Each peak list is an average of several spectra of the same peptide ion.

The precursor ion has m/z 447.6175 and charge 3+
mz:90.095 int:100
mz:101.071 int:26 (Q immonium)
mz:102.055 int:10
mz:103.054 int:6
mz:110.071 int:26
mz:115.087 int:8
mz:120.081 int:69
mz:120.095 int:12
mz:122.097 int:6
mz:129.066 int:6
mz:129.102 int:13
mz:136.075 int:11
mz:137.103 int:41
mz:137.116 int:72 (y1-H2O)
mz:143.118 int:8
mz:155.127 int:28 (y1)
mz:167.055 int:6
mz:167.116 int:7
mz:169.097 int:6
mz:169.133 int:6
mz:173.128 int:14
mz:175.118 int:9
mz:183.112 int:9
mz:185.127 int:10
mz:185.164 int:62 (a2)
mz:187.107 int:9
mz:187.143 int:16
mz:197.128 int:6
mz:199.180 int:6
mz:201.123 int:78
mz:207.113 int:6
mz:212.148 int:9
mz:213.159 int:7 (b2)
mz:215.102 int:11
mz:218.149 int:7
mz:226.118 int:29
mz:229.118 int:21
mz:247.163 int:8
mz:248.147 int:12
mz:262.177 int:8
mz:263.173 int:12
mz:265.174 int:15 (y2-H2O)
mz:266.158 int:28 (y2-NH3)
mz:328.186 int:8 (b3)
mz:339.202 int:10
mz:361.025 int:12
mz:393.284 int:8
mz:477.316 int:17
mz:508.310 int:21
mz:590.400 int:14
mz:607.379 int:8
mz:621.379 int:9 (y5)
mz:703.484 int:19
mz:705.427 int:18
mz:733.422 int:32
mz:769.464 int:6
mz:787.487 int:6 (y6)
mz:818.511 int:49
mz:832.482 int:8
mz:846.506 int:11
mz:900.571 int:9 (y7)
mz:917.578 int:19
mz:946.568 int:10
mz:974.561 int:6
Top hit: IVDLLR[Label:13C(6)15N(4)]PQLQK[Label:13C(6)15N(2)]
Est. probability: 90%
Formula: C48[13C]12H107N11[15N]6O16
Calculated mass: 1339.8306 Da
Intensity explained: 23%
Protein: Iron uptake system component EfeO (efeO, P0AB24)
Protein positions: 301-311
Organism: Escherichia coli
Order not fixed by the main ion series: I1-V2, P7-Q10

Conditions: The specimen is from Escherichia coli. Method used for fragmentation: HCD.